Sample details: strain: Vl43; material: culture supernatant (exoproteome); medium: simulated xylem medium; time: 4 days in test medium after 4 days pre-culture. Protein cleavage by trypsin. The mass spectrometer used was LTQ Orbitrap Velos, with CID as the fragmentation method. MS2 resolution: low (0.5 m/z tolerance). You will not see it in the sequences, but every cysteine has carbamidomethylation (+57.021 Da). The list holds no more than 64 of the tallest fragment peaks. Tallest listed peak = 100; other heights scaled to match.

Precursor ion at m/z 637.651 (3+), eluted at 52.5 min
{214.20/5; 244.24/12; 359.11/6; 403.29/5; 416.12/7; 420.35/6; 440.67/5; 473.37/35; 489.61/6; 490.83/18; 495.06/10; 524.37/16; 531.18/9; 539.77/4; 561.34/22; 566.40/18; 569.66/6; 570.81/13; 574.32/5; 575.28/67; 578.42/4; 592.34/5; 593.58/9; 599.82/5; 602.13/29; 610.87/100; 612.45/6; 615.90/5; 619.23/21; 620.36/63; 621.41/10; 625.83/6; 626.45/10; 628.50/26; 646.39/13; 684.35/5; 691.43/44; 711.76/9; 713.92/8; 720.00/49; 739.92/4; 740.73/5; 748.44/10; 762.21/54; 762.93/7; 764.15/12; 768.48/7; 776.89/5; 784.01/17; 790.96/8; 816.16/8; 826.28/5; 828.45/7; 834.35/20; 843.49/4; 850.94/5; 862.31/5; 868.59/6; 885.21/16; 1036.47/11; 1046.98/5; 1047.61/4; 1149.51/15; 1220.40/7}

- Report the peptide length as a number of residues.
  Residues: 18.

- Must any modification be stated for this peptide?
  No.

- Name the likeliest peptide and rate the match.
  AALEWVHDNIAAFGGDPK (0.99)

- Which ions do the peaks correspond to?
  244.24 y2, 359.11 y3, 416.12 y4, 473.37 y5, 620.36 y6, 691.43 y7, 762.21 y8, 495.06 y10^2+, 764.15 y14^2+, 828.45 y15^2+, 885.21 y16^2+, 1036.47 b9, 1149.51 b10, 575.28 b10^2+, 610.87 b11^2+, 646.39 b12^2+, 720.00 b13^2+, 748.44 b14^2+, 776.89 b15^2+, 834.35 b16^2+, 566.40 b10-H2O^2+

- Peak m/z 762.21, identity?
  That's y8 at m/z 762.21, in other words the last 8 residues (AAFGGDPK), charge 1+.

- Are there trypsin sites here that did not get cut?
  Zero.